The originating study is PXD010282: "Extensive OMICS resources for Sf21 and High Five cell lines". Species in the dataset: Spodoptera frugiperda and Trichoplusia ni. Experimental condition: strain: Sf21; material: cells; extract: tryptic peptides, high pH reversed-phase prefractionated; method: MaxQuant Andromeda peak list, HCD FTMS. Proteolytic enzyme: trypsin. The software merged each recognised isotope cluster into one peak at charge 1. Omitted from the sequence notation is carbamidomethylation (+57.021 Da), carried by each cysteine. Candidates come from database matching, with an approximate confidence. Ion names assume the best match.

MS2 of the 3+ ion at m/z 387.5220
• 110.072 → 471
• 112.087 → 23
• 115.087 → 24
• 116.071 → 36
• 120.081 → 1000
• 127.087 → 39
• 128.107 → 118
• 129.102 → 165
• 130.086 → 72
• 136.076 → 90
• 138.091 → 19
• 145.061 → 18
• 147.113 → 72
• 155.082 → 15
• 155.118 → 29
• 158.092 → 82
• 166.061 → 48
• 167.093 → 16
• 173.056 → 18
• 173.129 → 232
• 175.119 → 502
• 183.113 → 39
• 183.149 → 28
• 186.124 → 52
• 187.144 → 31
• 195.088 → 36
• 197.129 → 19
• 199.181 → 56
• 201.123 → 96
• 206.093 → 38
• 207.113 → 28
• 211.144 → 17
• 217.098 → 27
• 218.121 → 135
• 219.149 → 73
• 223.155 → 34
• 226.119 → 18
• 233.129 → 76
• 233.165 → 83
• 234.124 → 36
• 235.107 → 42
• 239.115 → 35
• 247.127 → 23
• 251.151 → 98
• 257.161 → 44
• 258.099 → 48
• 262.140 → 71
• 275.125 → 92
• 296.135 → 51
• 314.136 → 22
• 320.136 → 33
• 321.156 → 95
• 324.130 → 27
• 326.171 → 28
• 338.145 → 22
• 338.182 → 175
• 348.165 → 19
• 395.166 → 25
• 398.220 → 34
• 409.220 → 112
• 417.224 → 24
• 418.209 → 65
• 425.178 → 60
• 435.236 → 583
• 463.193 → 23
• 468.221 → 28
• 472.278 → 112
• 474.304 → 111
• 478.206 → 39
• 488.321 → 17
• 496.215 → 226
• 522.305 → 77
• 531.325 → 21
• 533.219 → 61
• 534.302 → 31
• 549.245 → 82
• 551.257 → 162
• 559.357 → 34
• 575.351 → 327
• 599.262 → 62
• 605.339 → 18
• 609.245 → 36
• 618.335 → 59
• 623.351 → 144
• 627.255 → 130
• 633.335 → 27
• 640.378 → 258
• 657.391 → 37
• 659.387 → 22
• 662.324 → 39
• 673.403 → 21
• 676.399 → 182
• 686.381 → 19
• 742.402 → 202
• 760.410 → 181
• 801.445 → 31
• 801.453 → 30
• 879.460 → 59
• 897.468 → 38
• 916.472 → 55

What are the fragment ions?
y1 +R 175.119
y2 +Y 338.182
y3 +P 435.236
y3 2+ 218.121
y4 +V 534.302
b3 +TGH 296.135
b4 +E 425.178
b5 +A 496.215
b6 +M 627.255
y1-NH3 158.092
y2-NH3 321.156
y3-H2O 417.224
y3-NH3 418.209
b5-H2O 478.206
b6-H2O 609.245
a5 468.221
a6 599.262
int. HEA-H2O 320.136
int. GHE 324.130
int. HEA 338.145
int. GHEA 395.166
imm. H 110.072
imm. R-NH3 112.087
imm. Y 136.076

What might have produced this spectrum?
  TGHEAMVPYR | 99%